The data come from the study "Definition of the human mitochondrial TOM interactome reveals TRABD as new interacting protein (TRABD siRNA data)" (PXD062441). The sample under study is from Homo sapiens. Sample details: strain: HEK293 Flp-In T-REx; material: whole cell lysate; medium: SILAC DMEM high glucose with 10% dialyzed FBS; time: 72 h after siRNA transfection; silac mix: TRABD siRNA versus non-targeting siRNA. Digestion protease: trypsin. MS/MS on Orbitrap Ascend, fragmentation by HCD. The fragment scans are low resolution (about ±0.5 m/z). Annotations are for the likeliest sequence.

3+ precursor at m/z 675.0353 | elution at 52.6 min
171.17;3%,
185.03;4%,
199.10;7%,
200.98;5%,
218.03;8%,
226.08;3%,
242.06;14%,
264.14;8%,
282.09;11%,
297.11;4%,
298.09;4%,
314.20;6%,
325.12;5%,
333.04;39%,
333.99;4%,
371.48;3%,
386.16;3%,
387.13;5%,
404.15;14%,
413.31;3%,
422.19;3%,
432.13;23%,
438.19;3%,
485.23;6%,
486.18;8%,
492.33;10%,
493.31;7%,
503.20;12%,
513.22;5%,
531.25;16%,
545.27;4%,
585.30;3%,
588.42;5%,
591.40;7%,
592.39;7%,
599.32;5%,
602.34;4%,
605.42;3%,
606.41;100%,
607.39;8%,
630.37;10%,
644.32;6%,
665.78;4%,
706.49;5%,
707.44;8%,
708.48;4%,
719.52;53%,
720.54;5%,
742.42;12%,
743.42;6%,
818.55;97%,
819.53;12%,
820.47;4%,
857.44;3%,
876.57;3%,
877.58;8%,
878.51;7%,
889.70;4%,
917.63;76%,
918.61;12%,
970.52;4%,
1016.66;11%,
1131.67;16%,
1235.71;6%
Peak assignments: no assignments
Interpretation: no reliable match
Precursor neutral mass: 2022.084 Da